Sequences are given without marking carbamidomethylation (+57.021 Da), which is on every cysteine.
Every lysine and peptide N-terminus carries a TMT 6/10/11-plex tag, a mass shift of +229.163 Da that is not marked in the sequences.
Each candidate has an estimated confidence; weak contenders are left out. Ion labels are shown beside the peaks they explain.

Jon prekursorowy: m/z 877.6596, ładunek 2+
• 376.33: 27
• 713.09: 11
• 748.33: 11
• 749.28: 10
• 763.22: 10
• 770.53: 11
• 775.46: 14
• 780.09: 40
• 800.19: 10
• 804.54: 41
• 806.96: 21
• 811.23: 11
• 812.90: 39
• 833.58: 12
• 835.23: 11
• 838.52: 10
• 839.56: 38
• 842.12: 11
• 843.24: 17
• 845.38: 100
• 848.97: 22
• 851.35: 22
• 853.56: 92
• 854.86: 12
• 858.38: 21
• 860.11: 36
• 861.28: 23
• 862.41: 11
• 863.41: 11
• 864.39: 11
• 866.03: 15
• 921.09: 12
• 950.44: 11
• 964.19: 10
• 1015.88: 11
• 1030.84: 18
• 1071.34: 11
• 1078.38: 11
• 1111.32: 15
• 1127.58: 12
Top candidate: not identified
Precursor neutral mass: 1753.305 Da

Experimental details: Source organism: Homo sapiens. Sample conditions: strain: HEK293T; material: cells; extract: phosphopeptide enrichment (Fe-NTA); fraction: 3. Cleaved with trypsin. Fragment spectra were generated by CID and measured on Orbitrap Fusion Lumos. MS2 resolution: low (0.5 m/z tolerance).